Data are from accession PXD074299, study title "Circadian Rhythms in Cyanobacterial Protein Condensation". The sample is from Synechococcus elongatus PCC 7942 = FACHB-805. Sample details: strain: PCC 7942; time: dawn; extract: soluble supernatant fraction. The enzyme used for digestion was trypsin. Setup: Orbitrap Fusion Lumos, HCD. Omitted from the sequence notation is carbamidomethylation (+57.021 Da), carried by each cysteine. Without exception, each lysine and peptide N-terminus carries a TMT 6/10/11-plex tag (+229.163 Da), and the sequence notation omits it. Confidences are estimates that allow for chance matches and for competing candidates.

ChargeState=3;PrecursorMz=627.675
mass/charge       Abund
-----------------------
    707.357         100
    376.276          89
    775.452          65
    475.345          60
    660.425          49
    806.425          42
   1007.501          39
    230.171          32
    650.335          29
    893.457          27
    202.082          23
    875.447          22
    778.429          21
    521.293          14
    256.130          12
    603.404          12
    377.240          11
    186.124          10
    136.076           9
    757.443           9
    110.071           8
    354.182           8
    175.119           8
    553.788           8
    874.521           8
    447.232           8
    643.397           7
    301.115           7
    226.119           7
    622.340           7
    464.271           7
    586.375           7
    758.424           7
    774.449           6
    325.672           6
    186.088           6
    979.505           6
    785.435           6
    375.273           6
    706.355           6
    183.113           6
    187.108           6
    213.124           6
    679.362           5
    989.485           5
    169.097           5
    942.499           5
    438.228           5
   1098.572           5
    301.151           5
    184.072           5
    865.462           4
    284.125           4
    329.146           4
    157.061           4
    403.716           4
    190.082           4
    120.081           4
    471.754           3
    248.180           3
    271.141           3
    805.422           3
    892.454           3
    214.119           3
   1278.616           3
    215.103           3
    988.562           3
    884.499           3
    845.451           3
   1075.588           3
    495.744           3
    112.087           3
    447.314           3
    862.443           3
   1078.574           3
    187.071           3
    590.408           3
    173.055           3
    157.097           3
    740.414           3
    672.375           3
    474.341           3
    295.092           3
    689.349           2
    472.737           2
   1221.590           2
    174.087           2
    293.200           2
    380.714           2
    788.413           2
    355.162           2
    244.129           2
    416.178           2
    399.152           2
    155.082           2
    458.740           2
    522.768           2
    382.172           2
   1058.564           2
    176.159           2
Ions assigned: 120.081 -> immonium F, 157.097 -> internal GV, 169.097 -> internal VS-H2O, 173.055 -> internal DG, 174.087 -> internal SN-CO, 184.072 -> internal SN-H2O, 186.088 -> internal GQ, 186.124 -> internal NV-CO, 187.071 -> internal GE, 187.108 -> internal VS, 202.082 -> internal SN, 214.119 -> internal NV, 215.103 -> internal VD, 226.119 -> internal GVS-H2O, 230.171 -> tag ion, 244.129 -> internal GVS, 301.115 -> internal DGQ, 301.151 -> internal VSN, 329.146 -> internal NVD, 376.276 -> y1+, 377.240 -> b1+, 416.178 -> internal SNVD, 464.271 -> b2+, 475.345 -> y2+, 521.293 -> b3+, 586.375 -> y3-NH3+, 603.404 -> y3+, 622.340 -> a4+, 643.397 -> y4-NH3+, 650.335 -> b4+, 660.425 -> y4+, 679.362 -> a5+, 689.349 -> b5-H2O+, 707.357 -> b5+, 757.443 -> y5-H2O+, 758.424 -> y5-NH3+, 775.452 -> y5+, 778.429 -> a6+, 788.413 -> b6-H2O+, 806.425 -> b6+, 865.462 -> a7+, 874.521 -> y6+, 875.447 -> b7-H2O+, 893.457 -> b7+, 979.505 -> a8+, 988.562 -> y7+, 989.485 -> b8-H2O+, 1007.501 -> b8+, 1058.564 -> y8-NH3+, 1075.588 -> y8+, 1221.590 -> b10+, 1278.616 -> b11+
Proposed peptide: FSGEGVSNVDGQVK
Probability correct: 99%
Other candidates: none
PTMs: only the fixed ones
Calculated mass: 1880.0045 Da
Bonds covered: 13 of 13
Source protein: DUF1517 domain-containing protein (Synpcc7942_1059, Q31PD0)
Residues: 208-221
Species: Synechococcus elongatus
Measured neutral mass: 1880.003 Da
Residues the ladder does not order: none